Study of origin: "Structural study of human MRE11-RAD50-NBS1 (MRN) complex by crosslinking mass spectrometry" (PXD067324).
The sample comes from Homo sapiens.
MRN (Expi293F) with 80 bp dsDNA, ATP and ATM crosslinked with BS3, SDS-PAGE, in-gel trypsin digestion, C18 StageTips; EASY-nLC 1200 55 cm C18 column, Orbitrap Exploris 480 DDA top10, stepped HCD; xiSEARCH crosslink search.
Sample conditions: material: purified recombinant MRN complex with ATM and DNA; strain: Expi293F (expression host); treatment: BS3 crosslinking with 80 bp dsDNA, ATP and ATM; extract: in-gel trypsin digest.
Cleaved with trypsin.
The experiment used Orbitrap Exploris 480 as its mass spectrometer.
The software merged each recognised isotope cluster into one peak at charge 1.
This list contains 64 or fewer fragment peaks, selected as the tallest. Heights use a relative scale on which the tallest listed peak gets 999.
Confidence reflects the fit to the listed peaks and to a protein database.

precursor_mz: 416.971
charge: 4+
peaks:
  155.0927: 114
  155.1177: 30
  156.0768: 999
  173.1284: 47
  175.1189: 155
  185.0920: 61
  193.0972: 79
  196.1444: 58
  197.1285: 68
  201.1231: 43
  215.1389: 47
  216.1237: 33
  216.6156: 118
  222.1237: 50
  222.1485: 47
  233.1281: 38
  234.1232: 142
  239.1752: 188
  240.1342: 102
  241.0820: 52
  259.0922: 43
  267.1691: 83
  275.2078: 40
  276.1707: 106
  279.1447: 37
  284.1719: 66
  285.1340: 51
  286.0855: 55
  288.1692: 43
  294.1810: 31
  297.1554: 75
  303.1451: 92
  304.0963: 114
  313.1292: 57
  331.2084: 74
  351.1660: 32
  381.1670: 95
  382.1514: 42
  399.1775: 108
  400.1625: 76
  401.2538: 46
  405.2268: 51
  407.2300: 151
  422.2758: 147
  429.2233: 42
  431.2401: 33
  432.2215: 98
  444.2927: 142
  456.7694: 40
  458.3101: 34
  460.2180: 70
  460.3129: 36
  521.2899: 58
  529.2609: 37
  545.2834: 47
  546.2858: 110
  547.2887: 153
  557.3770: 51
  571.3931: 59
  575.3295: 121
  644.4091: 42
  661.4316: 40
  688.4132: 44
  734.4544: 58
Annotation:
| m/z | ion |
|---|---|
| 275.2078 | y2 +KK |
| 422.2758 | y3 +F |
| 575.3295 | y4 +H(ox) |
| 288.1692 | y4^2 |
| 688.4132 | y5 +I |
| 401.2538 | y6^2 +I |
| 456.7694 | y7-18^2 |
| 521.2899 | y8-18^2 |
| 240.1342 | b2-17 |
| 297.1554 | b3-17 |
| 460.2180 | b4-17 |
Candidate: QKGYEEEIIH(ox)FKK (toss-up)